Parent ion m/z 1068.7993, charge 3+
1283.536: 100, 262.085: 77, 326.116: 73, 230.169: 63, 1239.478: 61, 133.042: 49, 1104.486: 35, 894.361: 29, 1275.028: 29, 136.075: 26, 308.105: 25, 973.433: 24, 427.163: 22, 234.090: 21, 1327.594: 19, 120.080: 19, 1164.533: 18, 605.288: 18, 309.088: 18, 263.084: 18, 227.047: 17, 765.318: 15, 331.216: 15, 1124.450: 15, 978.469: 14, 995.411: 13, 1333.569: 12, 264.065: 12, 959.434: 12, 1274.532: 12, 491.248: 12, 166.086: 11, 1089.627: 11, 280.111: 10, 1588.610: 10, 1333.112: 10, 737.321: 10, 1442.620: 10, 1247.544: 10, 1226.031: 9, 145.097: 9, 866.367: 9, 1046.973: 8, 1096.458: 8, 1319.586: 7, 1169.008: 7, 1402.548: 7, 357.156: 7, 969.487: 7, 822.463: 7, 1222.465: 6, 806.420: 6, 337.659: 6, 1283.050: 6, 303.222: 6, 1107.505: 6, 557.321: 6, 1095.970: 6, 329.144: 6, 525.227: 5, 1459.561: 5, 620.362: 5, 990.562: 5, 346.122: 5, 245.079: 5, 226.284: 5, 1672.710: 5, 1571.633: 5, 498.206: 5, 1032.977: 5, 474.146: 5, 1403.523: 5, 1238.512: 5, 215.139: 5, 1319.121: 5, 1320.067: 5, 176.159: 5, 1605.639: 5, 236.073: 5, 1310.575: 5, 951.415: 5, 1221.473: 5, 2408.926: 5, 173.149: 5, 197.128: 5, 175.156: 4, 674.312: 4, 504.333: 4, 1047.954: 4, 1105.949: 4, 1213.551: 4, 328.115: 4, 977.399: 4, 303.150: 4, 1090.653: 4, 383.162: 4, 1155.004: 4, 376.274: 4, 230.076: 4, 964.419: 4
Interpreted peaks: 120.080 is imm F | 133.042 is imm C(cam) | 136.075 is imm Y | 166.086 is y1 | 197.128 is int(IT-H2O) | 215.139 is int(IT) | 230.076 is int(ND) | 230.169 is cleaved tag | 234.090 is int(TC(cam)-CO) | 262.085 is int(TC(cam)) | 303.222 is a1 | 308.105 is y2-H2O | 326.116 is y2 | 328.115 is int(TED-H2O) | 329.144 is int(NDV) | 331.216 is b1 | 346.122 is int(TED) | 427.163 is y3 | 474.146 is int(DEND) | 491.248 is b2 | 605.288 is b3 | 620.362 is int(K(tmt)FD) | 737.321 is a4 | 765.318 is b4 | 866.367 is a5 | 894.361 is b5 | 973.433 is b12++ | 977.399 is b6-H2O | 995.411 is b6 | 1046.973 is b13++ | 1095.970 is b14-NH3++ | 1096.458 is a7 | 1104.486 is b14++ | 1124.450 is b7 | 1169.008 is b15++ | 1221.473 is b8-H2O | 1226.031 is b16++ | 1239.478 is b8 | 1274.532 is b17-H2O++ | 1275.028 is b17-NH3++ | 1283.536 is b17++ | 1402.548 is b9 | 1459.561 is b10 | 1588.610 is b11
Candidate sequences:
1. (tmt)-TC(cam)NC(cam)ETEDYGEK(tmt)FDENDVITC(cam)F (high)
Modified residues: a TMT 6/10/11-plex tag on the N-terminus, carbamidomethylation on C2, carbamidomethylation on C4, a TMT 6/10/11-plex tag on K12 and carbamidomethylation on C21
Chemical formula: C129[13C]8H204N30[15N]2O50S3
Calculated monoisotopic mass: 3203.3775 Da
Precursor mass error: -0.5 ppm
Bond coverage: 20 of 21
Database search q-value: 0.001
From protein: Heterogeneous nuclear ribonucleoprotein U (HNRNPU, Q00839)
Location: 388-409
Cleavage: one end was not made by the enzyme
Residues the ladder does not order: V18-I19

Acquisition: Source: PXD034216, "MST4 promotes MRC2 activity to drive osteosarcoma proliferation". The sample material stems from Homo sapiens. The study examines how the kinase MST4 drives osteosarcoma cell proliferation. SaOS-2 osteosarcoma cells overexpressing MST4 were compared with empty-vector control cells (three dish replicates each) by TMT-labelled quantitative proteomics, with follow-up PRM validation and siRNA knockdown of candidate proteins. Recorded for this sample: strain: SaOS-2; material: osteosarcoma cells; tmt mix: MST4 overexpression and empty vector control, three replicates each. The protease here was trypsin. The instrument in this experiment was Orbitrap Fusion; ions were fragmented by HCD.